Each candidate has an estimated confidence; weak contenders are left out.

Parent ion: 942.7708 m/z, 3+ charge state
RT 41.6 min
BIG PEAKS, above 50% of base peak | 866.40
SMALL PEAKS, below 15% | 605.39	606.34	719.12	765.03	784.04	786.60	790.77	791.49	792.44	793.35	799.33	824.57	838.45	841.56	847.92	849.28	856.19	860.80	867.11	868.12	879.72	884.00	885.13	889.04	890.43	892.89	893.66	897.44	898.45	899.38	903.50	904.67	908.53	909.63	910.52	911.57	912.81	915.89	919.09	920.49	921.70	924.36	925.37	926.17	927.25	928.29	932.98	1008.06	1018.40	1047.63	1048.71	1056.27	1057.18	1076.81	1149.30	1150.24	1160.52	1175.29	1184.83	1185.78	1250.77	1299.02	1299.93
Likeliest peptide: TEPMAWNETADLGLDIGAQGEPLGYR and a sodium ion in place of a proton (+21.982 Da), position not fixed by the fragments 40%; something unlisted 60%
Precursor neutral mass: 2825.291 Da
Peak identities: y5 = 605.39; y7 = 791.49; y17^2 = 884.00; y21^2 = 1149.30; y22^2 = 1184.83; y24^2 = 1299.02; y7+i = 792.44

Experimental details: The sample was obtained from Homo sapiens. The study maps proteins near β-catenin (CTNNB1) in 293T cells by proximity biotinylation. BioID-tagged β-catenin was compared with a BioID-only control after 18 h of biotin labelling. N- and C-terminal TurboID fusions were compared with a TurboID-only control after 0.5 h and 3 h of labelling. The sample: strain: HEK293T; material: cells, streptavidin pull-down of biotinylated proteins; genotype: BioID-CTNNB1 fusion, transient; treatment: biotin; dose: 50 µM biotin; time: 18 h biotin labelling; medium: DMEM with 10% fetal bovine serum. Peptides were generated by digestion with trypsin. Fragmentation: CID; instrument: LTQ Orbitrap Velos. MS2 resolution: low (0.5 m/z tolerance).